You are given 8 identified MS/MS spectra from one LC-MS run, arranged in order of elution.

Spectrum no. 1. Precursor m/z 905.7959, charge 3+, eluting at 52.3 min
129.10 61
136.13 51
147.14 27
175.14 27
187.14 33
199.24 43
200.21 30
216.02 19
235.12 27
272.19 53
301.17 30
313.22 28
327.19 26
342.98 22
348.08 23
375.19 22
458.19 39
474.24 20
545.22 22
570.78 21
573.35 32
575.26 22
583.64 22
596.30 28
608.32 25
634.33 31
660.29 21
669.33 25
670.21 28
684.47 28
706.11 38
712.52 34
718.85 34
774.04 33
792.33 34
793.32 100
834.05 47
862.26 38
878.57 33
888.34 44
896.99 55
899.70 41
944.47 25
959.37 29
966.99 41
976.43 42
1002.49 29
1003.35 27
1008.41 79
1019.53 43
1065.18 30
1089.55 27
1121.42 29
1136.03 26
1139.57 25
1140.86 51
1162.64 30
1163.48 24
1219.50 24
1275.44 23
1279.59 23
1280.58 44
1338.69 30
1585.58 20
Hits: {"VVQM(ox)LLGHSDLSTTQIYTHVATER": 0.90}
Fragment assignments:
129.10 61 unassigned
136.13 51 Imm-Y
147.14 27 unassigned
175.14 27 y1
187.14 33 unassigned
199.24 43 b2
200.21 30 unassigned
216.02 19 unassigned
235.12 27 unassigned
272.19 53 unassigned
301.17 30 unassigned
313.22 28 unassigned
327.19 26 b3
342.98 22 unassigned
348.08 23 unassigned
375.19 22 unassigned
458.19 39 unassigned
474.24 20 b4
545.22 22 unassigned
570.78 21 unassigned
573.35 32 unassigned
575.26 22 y5
583.64 22 unassigned
596.30 28 unassigned
608.32 25 y16^3+
634.33 31 unassigned
660.29 21 y11^2+
669.33 25 unassigned
670.21 28 unassigned
684.47 28 unassigned
706.11 38 unassigned
712.52 34 y6
718.85 34 unassigned
774.04 33 unassigned
792.33 34 unassigned
793.32 100 unassigned
834.05 47 unassigned
862.26 38 unassigned
878.57 33 unassigned
888.34 44 unassigned
896.99 55 unassigned
899.70 41 unassigned
944.47 25 unassigned
959.37 29 unassigned
966.99 41 unassigned
976.43 42 y8
1002.49 29 b18^2+
1003.35 27 unassigned
1008.41 79 y18^2+
1019.53 43 unassigned
1065.18 30 y19^2+
1089.55 27 y9
1121.42 29 unassigned
1136.03 26 unassigned
1139.57 25 unassigned
1140.86 51 unassigned
1162.64 30 unassigned
1163.48 24 unassigned
1219.50 24 unassigned
1275.44 23 unassigned
1279.59 23 unassigned
1280.58 44 unassigned
1338.69 30 unassigned
1585.58 20 unassigned

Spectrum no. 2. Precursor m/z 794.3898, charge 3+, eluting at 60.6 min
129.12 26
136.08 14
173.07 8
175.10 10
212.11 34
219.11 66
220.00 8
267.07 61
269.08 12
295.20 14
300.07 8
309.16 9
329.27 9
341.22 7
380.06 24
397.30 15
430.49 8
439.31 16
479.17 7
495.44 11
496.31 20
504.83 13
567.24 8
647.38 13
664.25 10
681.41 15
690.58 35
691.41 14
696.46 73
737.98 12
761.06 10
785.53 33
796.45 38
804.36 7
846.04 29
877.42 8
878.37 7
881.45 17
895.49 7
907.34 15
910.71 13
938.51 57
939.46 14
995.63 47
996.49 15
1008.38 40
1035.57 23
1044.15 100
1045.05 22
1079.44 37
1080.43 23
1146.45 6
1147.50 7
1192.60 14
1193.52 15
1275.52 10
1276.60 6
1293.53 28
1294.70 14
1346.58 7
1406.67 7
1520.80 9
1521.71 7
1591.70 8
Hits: {"YMPNGGAVANITLATSESWRDK": 0.99}
Fragment assignments:
129.12 26 y1-H2O
136.08 14 Imm-Y
173.07 8 unassigned
175.10 10 unassigned
212.11 34 unassigned
219.11 66 unassigned
220.00 8 unassigned
267.07 61 a2
269.08 12 unassigned
295.20 14 b2
300.07 8 unassigned
309.16 9 unassigned
329.27 9 unassigned
341.22 7 unassigned
380.06 24 unassigned
397.30 15 unassigned
430.49 8 unassigned
439.31 16 unassigned
479.17 7 unassigned
495.44 11 unassigned
496.31 20 unassigned
504.83 13 y8^2+
567.24 8 unassigned
647.38 13 y11^2+
664.25 10 y19^3+
681.41 15 unassigned
690.58 35 unassigned
691.41 14 unassigned
696.46 73 y20^3+
737.98 12 b15^2+
761.06 10 y13^2+
785.53 33 unassigned
796.45 38 y14^2+
804.36 7 unassigned
846.04 29 y15^2+ or b17^2+
877.42 8 unassigned
878.37 7 unassigned
881.45 17 y16^2+
895.49 7 unassigned
907.34 15 y7
910.71 13 unassigned
938.51 57 y18^2+
939.46 14 unassigned
995.63 47 y19^2+
996.49 15 unassigned
1008.38 40 y8
1035.57 23 unassigned
1044.15 100 y20^2+
1045.05 22 unassigned
1079.44 37 y9
1080.43 23 y9 isotope
1146.45 6 unassigned
1147.50 7 unassigned
1192.60 14 y10
1193.52 15 unassigned
1275.52 10 y11-H2O
1276.60 6 y11-H2O isotope
1293.53 28 y11
1294.70 14 y11 isotope
1346.58 7 unassigned
1406.67 7 y12
1520.80 9 y13
1521.71 7 y13 isotope
1591.70 8 y14

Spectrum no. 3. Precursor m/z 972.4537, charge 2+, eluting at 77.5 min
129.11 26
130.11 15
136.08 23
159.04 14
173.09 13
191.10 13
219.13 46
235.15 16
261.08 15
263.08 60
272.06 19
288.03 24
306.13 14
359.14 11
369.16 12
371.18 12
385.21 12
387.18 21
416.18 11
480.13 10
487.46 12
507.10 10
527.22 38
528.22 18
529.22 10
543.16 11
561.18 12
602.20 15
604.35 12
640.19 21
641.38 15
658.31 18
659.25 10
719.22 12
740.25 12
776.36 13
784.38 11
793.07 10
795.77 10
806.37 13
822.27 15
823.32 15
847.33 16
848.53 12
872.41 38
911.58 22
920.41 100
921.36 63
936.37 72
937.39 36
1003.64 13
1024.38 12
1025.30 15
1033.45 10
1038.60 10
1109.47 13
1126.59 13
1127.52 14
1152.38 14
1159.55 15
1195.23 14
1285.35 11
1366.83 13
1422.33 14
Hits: {"M(ox)ASVSSGM(ox)QLPPGFKMPF": 0.90}
Fragment assignments:
129.11 26 unassigned
130.11 15 unassigned
136.08 23 unassigned
159.04 14 unassigned
173.09 13 unassigned
191.10 13 a2
219.13 46 b2
235.15 16 unassigned
261.08 15 unassigned
263.08 60 y2
272.06 19 unassigned
288.03 24 b3-H2O
306.13 14 b3
359.14 11 unassigned
369.16 12 unassigned
371.18 12 unassigned
385.21 12 unassigned
387.18 21 b4-H2O
416.18 11 unassigned
480.13 10 unassigned
487.46 12 unassigned
507.10 10 unassigned
527.22 38 unassigned
528.22 18 unassigned
529.22 10 unassigned
543.16 11 unassigned
561.18 12 b6-H2O
602.20 15 unassigned
604.35 12 unassigned
640.19 21 unassigned
641.38 15 unassigned
658.31 18 unassigned
659.25 10 unassigned
719.22 12 unassigned
740.25 12 unassigned
776.36 13 unassigned
784.38 11 unassigned
793.07 10 unassigned
795.77 10 unassigned
806.37 13 y7-NH3
822.27 15 unassigned
823.32 15 y7
847.33 16 unassigned
848.53 12 unassigned
872.41 38 unassigned
911.58 22 unassigned
920.41 100 y8
921.36 63 y8 isotope
936.37 72 unassigned
937.39 36 unassigned
1003.64 13 unassigned
1024.38 12 b10
1025.30 15 unassigned
1033.45 10 y9
1038.60 10 unassigned
1109.47 13 unassigned
1126.59 13 unassigned
1127.52 14 unassigned
1152.38 14 unassigned
1159.55 15 unassigned
1195.23 14 unassigned
1285.35 11 unassigned
1366.83 13 unassigned
1422.33 14 unassigned

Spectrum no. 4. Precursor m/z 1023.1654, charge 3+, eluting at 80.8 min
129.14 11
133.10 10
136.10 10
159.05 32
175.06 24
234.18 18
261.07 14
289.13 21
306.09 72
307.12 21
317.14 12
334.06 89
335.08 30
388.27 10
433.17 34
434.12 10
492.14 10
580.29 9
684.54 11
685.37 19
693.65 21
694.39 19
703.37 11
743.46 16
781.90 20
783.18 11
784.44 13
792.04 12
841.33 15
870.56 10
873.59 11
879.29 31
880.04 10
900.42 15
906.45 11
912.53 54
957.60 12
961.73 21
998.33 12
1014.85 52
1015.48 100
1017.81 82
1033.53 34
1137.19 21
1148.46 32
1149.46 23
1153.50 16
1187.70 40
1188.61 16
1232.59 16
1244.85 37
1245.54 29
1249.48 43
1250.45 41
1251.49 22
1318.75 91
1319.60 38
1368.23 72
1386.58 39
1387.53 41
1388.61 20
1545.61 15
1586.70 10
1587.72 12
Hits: {"WFVFDTETKDLVTVHTDGNEQLSVMR": 0.99}
Fragment assignments:
129.14 11 unassigned
133.10 10 unassigned
136.10 10 unassigned
159.05 32 Imm-W
175.06 24 y1
234.18 18 unassigned
261.07 14 unassigned
289.13 21 y2-NH3
306.09 72 y2
307.12 21 unassigned
317.14 12 unassigned
334.06 89 b2
335.08 30 unassigned
388.27 10 unassigned
433.17 34 b3
434.12 10 b3 isotope
492.14 10 y4
580.29 9 b4
684.54 11 unassigned
685.37 19 unassigned
693.65 21 unassigned
694.39 19 unassigned
703.37 11 unassigned
743.46 16 y13^2+
781.90 20 unassigned
783.18 11 unassigned
784.44 13 unassigned
792.04 12 b13^2+ or y21^3+
841.33 15 b14^2+
870.56 10 unassigned
873.59 11 unassigned
879.29 31 y23^3+
880.04 10 unassigned
900.42 15 y16^2+
906.45 11 unassigned
912.53 54 unassigned
957.60 12 y17^2+
961.73 21 unassigned
998.33 12 unassigned
1014.85 52 unassigned
1015.48 100 y9-H2O
1017.81 82 unassigned
1033.53 34 y9
1137.19 21 unassigned
1148.46 32 y10
1149.46 23 y10 isotope
1153.50 16 unassigned
1187.70 40 unassigned
1188.61 16 unassigned
1232.59 16 unassigned
1244.85 37 y22^2+
1245.54 29 unassigned
1249.48 43 y11
1250.45 41 y11 isotope
1251.49 22 unassigned
1318.75 91 unassigned
1319.60 38 unassigned
1368.23 72 unassigned
1386.58 39 y12
1387.53 41 y12 isotope
1388.61 20 unassigned
1545.61 15 unassigned
1586.70 10 y14
1587.72 12 unassigned

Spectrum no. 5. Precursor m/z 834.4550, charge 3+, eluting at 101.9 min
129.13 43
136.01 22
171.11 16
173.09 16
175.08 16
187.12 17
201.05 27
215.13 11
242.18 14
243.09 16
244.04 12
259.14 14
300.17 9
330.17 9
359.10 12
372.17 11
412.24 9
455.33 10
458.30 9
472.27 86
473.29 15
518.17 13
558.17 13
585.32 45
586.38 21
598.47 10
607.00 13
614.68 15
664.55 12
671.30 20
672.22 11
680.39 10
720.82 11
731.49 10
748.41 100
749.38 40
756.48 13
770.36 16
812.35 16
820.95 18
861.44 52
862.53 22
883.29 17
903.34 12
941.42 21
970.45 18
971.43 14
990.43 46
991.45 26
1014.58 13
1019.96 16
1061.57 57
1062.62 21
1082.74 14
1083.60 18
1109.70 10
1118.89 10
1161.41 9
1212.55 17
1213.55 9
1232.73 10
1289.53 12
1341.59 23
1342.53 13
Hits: {"LKGINEDLSLEEVAEIYLPLSR": 0.99}
Fragment assignments:
129.13 43 unassigned
136.01 22 Imm-Y
171.11 16 unassigned
173.09 16 unassigned
175.08 16 y1
187.12 17 unassigned
201.05 27 unassigned
215.13 11 unassigned
242.18 14 b2
243.09 16 unassigned
244.04 12 unassigned
259.14 14 unassigned
300.17 9 unassigned
330.17 9 unassigned
359.10 12 unassigned
372.17 11 unassigned
412.24 9 b4
455.33 10 unassigned
458.30 9 unassigned
472.27 86 y4
473.29 15 y4 isotope
518.17 13 unassigned
558.17 13 unassigned
585.32 45 y5
586.38 21 y5 isotope
598.47 10 unassigned
607.00 13 b11^2+
614.68 15 unassigned
664.55 12 unassigned
671.30 20 b12^2+
672.22 11 unassigned
680.39 10 unassigned
720.82 11 b13^2+
731.49 10 unassigned
748.41 100 y6
749.38 40 y6 isotope
756.48 13 b14^2+
770.36 16 b7
812.35 16 unassigned
820.95 18 b15^2+
861.44 52 y7
862.53 22 y7 isotope
883.29 17 b8
903.34 12 unassigned
941.42 21 unassigned
970.45 18 b9
971.43 14 b9 isotope
990.43 46 y8
991.45 26 y8 isotope
1014.58 13 unassigned
1019.96 16 unassigned
1061.57 57 y9
1062.62 21 y9 isotope
1082.74 14 unassigned
1083.60 18 b10
1109.70 10 unassigned
1118.89 10 unassigned
1161.41 9 unassigned
1212.55 17 b11
1213.55 9 b11 isotope
1232.73 10 unassigned
1289.53 12 y11
1341.59 23 b12
1342.53 13 b12 isotope

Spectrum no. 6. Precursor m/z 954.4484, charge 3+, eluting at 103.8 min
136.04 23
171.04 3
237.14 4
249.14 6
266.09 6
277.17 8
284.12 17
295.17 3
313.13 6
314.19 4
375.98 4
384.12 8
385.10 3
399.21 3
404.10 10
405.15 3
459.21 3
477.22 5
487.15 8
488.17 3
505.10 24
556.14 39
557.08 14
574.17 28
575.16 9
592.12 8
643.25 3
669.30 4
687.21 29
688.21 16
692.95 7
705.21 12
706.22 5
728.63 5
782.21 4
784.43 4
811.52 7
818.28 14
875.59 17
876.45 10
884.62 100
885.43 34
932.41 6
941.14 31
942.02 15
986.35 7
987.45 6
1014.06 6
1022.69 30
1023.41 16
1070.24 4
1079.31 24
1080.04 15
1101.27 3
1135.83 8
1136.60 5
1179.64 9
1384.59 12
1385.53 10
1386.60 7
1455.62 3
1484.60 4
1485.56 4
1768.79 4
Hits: {"(pyro)-QEYTSLLYIPSQAPWDMWNRDHK": 0.99}
Fragment assignments:
136.04 23 Imm-Y
171.04 3 unassigned
237.14 4 unassigned
249.14 6 unassigned
266.09 6 y2-H2O
277.17 8 unassigned
284.12 17 y2
295.17 3 unassigned
313.13 6 unassigned
314.19 4 unassigned
375.98 4 unassigned
384.12 8 unassigned
385.10 3 unassigned
399.21 3 y3
404.10 10 b3
405.15 3 b3 isotope
459.21 3 unassigned
477.22 5 a4
487.15 8 b4-H2O
488.17 3 unassigned
505.10 24 b4
556.14 39 unassigned
557.08 14 unassigned
574.17 28 b5-H2O
575.16 9 unassigned
592.12 8 b5
643.25 3 unassigned
669.30 4 y5
687.21 29 b6-H2O
688.21 16 unassigned
692.95 7 y10^2+
705.21 12 b6
706.22 5 b6 isotope
728.63 5 unassigned
782.21 4 unassigned
784.43 4 unassigned
811.52 7 unassigned
818.28 14 b7
875.59 17 y14-H2O^2+
876.45 10 unassigned
884.62 100 y14^2+
885.43 34 unassigned
932.41 6 unassigned
941.14 31 y15^2+
942.02 15 unassigned
986.35 7 y7
987.45 6 unassigned
1014.06 6 unassigned
1022.69 30 y16^2+
1023.41 16 unassigned
1070.24 4 unassigned
1079.31 24 y17^2+
1080.04 15 unassigned
1101.27 3 unassigned
1135.83 8 unassigned
1136.60 5 unassigned
1179.64 9 unassigned
1384.59 12 y10
1385.53 10 y10 isotope
1386.60 7 unassigned
1455.62 3 y11
1484.60 4 unassigned
1485.56 4 unassigned
1768.79 4 unassigned

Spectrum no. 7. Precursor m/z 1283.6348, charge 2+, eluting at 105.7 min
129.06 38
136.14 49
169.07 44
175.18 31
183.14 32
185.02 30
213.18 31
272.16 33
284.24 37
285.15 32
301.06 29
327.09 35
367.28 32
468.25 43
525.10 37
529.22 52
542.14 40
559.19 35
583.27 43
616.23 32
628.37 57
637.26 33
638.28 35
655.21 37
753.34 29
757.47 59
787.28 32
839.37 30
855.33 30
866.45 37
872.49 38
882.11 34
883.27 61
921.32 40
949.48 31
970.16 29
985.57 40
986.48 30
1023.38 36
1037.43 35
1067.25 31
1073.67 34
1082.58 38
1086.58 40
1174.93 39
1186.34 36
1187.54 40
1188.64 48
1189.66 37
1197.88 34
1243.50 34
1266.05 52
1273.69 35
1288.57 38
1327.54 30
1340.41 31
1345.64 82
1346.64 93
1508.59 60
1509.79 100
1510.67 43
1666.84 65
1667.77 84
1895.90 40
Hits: {"GNNGDTLDLGTYGTTTLDEVRQII": 0.99}
Fragment assignments:
129.06 38 unassigned
136.14 49 Imm-Y
169.07 44 unassigned
175.18 31 unassigned
183.14 32 unassigned
185.02 30 unassigned
213.18 31 unassigned
272.16 33 unassigned
284.24 37 unassigned
285.15 32 unassigned
301.06 29 unassigned
327.09 35 unassigned
367.28 32 unassigned
468.25 43 unassigned
525.10 37 unassigned
529.22 52 y4
542.14 40 b6-NH3
559.19 35 b6
583.27 43 unassigned
616.23 32 unassigned
628.37 57 y5
637.26 33 unassigned
638.28 35 unassigned
655.21 37 b7-NH3
753.34 29 unassigned
757.47 59 y6
787.28 32 b8
839.37 30 unassigned
855.33 30 unassigned
866.45 37 unassigned
872.49 38 y7
882.11 34 unassigned
883.27 61 unassigned
921.32 40 unassigned
949.48 31 unassigned
970.16 29 unassigned
985.57 40 y8
986.48 30 y8 isotope
1023.38 36 unassigned
1037.43 35 unassigned
1067.25 31 unassigned
1073.67 34 unassigned
1082.58 38 unassigned
1086.58 40 y9
1174.93 39 unassigned
1186.34 36 unassigned
1187.54 40 y10
1188.64 48 unassigned
1189.66 37 unassigned
1197.88 34 unassigned
1243.50 34 unassigned
1266.05 52 unassigned
1273.69 35 unassigned
1288.57 38 y11
1327.54 30 unassigned
1340.41 31 unassigned
1345.64 82 y12
1346.64 93 unassigned
1508.59 60 y13
1509.79 100 unassigned
1510.67 43 unassigned
1666.84 65 y15
1667.77 84 unassigned
1895.90 40 unassigned

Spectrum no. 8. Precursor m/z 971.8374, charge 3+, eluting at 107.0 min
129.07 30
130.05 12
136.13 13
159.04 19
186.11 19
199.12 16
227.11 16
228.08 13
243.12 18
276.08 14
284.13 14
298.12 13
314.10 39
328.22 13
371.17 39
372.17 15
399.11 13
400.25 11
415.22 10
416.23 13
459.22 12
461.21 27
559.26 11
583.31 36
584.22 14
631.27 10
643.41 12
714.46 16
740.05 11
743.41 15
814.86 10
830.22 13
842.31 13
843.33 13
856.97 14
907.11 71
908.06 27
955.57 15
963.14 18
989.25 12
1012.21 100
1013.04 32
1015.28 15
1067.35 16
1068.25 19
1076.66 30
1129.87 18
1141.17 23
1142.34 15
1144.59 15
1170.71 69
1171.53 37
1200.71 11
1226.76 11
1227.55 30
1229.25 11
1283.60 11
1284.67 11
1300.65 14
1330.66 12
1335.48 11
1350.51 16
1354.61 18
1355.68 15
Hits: {"ANQFLGMEPLPTFIANDVIKMPDVPR": 0.99}
Fragment assignments:
129.07 30 unassigned
130.05 12 unassigned
136.13 13 unassigned
159.04 19 unassigned
186.11 19 b2
199.12 16 unassigned
227.11 16 unassigned
228.08 13 unassigned
243.12 18 unassigned
276.08 14 unassigned
284.13 14 unassigned
298.12 13 unassigned
314.10 39 b3
328.22 13 unassigned
371.17 39 y3
372.17 15 unassigned
399.11 13 unassigned
400.25 11 unassigned
415.22 10 unassigned
416.23 13 unassigned
459.22 12 unassigned
461.21 27 b4
559.26 11 unassigned
583.31 36 y5
584.22 14 y5 isotope
631.27 10 b6
643.41 12 unassigned
714.46 16 y6
740.05 11 unassigned
743.41 15 unassigned
814.86 10 unassigned
830.22 13 unassigned
842.31 13 y7
843.33 13 unassigned
856.97 14 unassigned
907.11 71 y16^2+
908.06 27 unassigned
955.57 15 y8
963.14 18 unassigned
989.25 12 unassigned
1012.21 100 y18^2+
1013.04 32 unassigned
1015.28 15 unassigned
1067.35 16 unassigned
1068.25 19 unassigned
1076.66 30 y19^2+
1129.87 18 unassigned
1141.17 23 unassigned
1142.34 15 unassigned
1144.59 15 unassigned
1170.71 69 y21^2+
1171.53 37 unassigned
1200.71 11 unassigned
1226.76 11 unassigned
1227.55 30 y22^2+
1229.25 11 unassigned
1283.60 11 y11
1284.67 11 unassigned
1300.65 14 y23^2+
1330.66 12 unassigned
1335.48 11 unassigned
1350.51 16 unassigned
1354.61 18 y12
1355.68 15 y12 isotope

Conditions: Protease used: trypsin. Measured on Orbitrap Fusion (HCD). MS2 resolution: low (0.5 m/z tolerance).